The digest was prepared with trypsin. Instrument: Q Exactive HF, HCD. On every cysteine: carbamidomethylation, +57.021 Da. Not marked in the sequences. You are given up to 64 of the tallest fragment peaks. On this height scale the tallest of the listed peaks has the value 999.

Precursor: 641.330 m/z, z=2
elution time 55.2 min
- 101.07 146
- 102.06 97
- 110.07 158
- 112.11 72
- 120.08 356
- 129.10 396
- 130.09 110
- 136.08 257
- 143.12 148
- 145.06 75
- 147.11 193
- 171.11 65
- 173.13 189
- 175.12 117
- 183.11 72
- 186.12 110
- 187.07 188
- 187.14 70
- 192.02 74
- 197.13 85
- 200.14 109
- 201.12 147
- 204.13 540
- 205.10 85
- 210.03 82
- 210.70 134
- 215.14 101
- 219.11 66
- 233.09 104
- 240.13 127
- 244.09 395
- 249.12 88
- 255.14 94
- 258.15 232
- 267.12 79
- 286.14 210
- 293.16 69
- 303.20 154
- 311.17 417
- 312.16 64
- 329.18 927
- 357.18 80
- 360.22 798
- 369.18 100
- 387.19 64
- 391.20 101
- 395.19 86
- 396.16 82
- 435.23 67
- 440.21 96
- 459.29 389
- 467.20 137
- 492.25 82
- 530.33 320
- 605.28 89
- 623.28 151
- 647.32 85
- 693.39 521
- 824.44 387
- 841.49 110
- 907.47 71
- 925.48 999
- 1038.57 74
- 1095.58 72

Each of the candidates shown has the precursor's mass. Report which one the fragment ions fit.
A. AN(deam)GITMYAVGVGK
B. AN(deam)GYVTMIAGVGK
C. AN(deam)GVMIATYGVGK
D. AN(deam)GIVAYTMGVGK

A: AN(deam)GITMYAVGVGK. b and y ions that find a matching peak: 14 for A, 8 for B, 8 for C and 10 for D.

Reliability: high, 98%
Identified fragments: y1 +K at 147.11; y2 +G at 204.13; y3 +V at 303.20; y4 +G at 360.22; y5 +V at 459.29; y6 +A at 530.33; y7 +Y at 693.39; y8 +M at 824.44; y9 +T at 925.48; y10 +I at 1038.57; y11 +G at 1095.58; b2 +AN(deam) at 187.07; b3 +G at 244.09; b4 +I at 357.18; y1-H2O at 129.10; y1-NH3 at 130.09; y2-H2O at 186.12; y9-H2O at 907.47; b5-H2O at 440.21; a4 at 329.18; internal-GI-CO at 143.12; internal-GI at 171.11; internal-IT-CO at 187.14; internal-IT-H2O at 197.13; internal-TM-CO at 205.10; internal-IT at 215.14; internal-TM at 233.09; internal-N(deam)GI at 286.14; internal-N(deam)GIT at 387.19; internal-YAVG at 391.20; internal-TMY at 396.16; internal-TMYA at 467.20; imm(Y) at 136.08